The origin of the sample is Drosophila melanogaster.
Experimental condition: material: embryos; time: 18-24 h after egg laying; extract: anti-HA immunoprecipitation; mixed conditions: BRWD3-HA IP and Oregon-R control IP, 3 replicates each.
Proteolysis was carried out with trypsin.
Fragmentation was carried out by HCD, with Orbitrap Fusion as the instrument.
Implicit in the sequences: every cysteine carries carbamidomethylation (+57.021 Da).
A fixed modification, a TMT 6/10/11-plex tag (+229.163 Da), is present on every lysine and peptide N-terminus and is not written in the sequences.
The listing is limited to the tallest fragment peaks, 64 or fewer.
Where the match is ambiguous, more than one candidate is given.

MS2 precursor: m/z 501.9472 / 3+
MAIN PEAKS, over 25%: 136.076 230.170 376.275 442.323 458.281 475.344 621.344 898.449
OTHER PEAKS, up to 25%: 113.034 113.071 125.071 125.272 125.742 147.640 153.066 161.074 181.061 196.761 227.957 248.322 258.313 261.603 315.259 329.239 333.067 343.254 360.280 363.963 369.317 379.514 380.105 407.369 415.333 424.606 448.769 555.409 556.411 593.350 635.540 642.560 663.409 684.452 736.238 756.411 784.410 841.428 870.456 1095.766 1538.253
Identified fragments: immonium Y = 136.076; b2 = 458.281; y1 = 376.275; b3 = 621.344; y2 = 475.344; intact tag = 230.170; b6 = 898.449; b5 = 841.428; b1 = 343.254; a3 = 593.350; b4 = 784.410; a4 = 756.411; a1 = 315.259; y4 = 663.409; a6 = 870.456
ID: IDYYGGMVK
Posterior probability: 99%
Lower-ranked matches: none
Modifications: only the fixed ones
Calculated monoisotopic mass: 1502.8209 Da
Precursor error: -0.7 ppm
Matched intensity: 67%
Source protein: 26-29kD-proteinase (CtsK1, Q9V3U6)
Observed mass: 1502.820 Da
Order not fixed by the main ion series: none